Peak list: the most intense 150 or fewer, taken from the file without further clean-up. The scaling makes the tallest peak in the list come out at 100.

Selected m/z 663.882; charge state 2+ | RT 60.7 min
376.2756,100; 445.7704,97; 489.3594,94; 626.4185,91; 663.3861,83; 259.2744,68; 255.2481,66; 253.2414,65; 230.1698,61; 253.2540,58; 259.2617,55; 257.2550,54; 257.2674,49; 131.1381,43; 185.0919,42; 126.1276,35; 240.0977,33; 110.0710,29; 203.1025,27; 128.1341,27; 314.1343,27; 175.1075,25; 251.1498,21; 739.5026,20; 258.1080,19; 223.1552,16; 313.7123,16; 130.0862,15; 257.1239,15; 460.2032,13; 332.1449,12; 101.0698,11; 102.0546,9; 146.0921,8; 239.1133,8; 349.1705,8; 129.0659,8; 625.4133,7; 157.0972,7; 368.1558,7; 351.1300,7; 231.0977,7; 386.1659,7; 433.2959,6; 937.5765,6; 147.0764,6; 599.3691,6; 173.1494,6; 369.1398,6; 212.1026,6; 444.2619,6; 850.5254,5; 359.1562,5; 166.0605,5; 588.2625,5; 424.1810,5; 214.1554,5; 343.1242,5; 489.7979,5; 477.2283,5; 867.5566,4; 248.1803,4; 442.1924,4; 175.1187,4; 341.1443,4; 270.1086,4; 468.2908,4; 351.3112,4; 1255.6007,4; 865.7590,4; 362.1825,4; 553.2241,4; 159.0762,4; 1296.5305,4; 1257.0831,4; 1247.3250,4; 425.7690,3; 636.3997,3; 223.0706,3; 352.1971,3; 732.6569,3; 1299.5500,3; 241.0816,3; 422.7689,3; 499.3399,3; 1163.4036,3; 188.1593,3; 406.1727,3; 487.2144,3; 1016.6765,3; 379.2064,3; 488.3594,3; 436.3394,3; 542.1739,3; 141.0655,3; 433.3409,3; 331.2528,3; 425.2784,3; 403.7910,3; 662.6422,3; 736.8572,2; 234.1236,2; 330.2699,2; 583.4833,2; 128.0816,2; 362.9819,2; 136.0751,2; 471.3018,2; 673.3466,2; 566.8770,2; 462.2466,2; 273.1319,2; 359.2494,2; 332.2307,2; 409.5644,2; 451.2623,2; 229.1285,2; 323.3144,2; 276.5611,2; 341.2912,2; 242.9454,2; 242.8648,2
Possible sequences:
- TTEQQIHLK(tmt) (firm)
Modified residues: a TMT 6/10/11-plex tag on K9
Formula: C55[13C]4H100N15[15N]O18
Calculated mass: 1325.7506 Da
Order not fixed by the main ion series: none
Marked peaks:
| m/z | ion |
|---|---|
| 101.07 | Imm-Q |
| 102.05 | Imm-E |
| 110.07 | Imm-H |
| 126.13 | reporter |
| 128.13 | reporter |
| 131.14 | reporter |
| 175.11 | a2 |
| 185.09 | b2-18 |
| 203.10 | b2 |
| 230.17 | whole tag |
| 314.13 | b3-18 |
| 332.14 | b3 |
| 341.14 | int(TEQ-18) |
| 359.16 | int(TEQ) |
| 359.25 | y1-17 |
| 368.16 | int(EQQ-18) |
| 376.28 | y1 |
| 379.21 | int(QIH) |
| 386.17 | int(EQQ) |
| 425.77 | y5-17^2+ |
| 442.19 | b4-18 |
| 460.20 | b4 |
| 487.21 | int(TEQQ) |
| 489.36 | y2 |
| 489.80 | y6-17^2+ |
| 588.26 | b5 |
| 626.42 | y3 |
| 739.50 | y4 |
| 867.56 | y5 |

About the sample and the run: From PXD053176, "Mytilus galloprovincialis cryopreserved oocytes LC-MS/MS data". The sample analysed here came from Mytilus galloprovincialis. The study tests how two cryoprotectants, dimethyl sulfoxide and ethylene glycol, affect Mediterranean mussel oocytes, either alone with flash freezing or followed by monitored slow freezing, against seawater controls. Oocytes from four females were split into five treatments. The 20 samples were TMT-labelled and pooled, so each run holds a mix of conditions. Sample details: material: oocytes; multiplexed conditions: seawater control, DMSO 1.5 M, ethylene glycol 1.5 M, each cryoprotectant with flash freezing or monitored slow freezing; fraction: 2. Digestion protease: trypsin. The experiment used LTQ Orbitrap Elite as its mass spectrometer.